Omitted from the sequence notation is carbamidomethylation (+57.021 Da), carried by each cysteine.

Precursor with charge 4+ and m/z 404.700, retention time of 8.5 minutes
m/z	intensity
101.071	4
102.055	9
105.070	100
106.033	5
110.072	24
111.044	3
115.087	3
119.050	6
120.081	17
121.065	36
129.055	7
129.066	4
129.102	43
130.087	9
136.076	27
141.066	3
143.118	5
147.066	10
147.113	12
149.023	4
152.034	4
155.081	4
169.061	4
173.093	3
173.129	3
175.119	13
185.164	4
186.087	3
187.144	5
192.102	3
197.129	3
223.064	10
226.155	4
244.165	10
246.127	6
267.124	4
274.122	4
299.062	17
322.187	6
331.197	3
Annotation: y1 +K (147.11); y2 +P (244.17); y3 +S (331.20); b2 +GQ (186.09); y1-H2O (129.10); y1-NH3 (130.09); y2-H2O (226.16); b2-NH3 (169.06); immonium Q (101.07); immonium E (102.06); immonium H (110.07); immonium Y (136.08)
Peptide: GQYTGHEYHVLSPK
Confidence in the match: fairly high, 90%
Mods: none
Calculated mass: 1614.7791 Da
Share of listed intensity explained: 34%
Bond coverage: 4 of 13
Taxon: Homo sapiens
Precursor neutral mass: 1614.771 Da
Order not fixed by the main ion series: G1-Q2, Y3-L11

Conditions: Material from Homo sapiens was analysed. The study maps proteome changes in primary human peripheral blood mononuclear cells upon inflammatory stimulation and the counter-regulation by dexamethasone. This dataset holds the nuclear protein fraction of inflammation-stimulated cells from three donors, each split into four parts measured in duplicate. Proteins were subjected to digestion with trypsin. Ions fragmented via HCD.